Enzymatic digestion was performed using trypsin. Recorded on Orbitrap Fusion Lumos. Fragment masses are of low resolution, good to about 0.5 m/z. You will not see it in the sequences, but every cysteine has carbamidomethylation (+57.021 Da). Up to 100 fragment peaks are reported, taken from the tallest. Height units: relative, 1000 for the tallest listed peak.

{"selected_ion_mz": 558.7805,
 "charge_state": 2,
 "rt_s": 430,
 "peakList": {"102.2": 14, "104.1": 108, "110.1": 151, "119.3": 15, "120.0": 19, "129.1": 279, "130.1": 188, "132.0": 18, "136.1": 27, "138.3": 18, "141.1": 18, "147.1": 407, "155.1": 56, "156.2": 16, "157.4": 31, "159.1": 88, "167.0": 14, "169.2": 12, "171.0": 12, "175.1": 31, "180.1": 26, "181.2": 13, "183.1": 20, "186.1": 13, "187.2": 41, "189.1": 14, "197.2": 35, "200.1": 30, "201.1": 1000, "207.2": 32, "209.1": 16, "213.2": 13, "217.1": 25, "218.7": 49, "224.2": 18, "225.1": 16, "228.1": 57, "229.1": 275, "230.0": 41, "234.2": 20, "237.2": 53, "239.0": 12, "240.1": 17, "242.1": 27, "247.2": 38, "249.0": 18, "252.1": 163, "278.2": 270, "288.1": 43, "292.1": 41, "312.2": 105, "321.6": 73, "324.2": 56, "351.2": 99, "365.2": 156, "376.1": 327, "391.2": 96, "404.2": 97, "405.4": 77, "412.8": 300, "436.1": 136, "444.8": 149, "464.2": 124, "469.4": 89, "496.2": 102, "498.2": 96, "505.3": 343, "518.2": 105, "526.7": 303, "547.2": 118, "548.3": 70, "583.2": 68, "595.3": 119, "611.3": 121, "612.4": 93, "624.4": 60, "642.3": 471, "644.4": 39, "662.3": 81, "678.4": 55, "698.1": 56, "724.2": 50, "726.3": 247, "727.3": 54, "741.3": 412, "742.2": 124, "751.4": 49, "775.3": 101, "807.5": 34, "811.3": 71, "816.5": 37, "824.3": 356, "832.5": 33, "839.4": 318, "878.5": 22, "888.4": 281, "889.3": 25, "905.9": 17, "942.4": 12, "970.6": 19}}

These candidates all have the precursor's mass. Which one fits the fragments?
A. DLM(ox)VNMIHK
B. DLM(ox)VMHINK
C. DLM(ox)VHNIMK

C

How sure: 0.99
Fragment ions:
201.1: a2
642.3: y5
741.3: y6
147.1: y1
505.3: y4
376.1: b3
839.4: b7
888.4: y7
129.1: y1-H2O
229.1: b2
278.2: y2
726.3: b6
110.1: Imm-H
444.8: y7^2
742.2: y6 isotope
104.1: Imm-M
391.2: y3
321.6: y5^2
727.3: b6 isotope
889.3: y7 isotope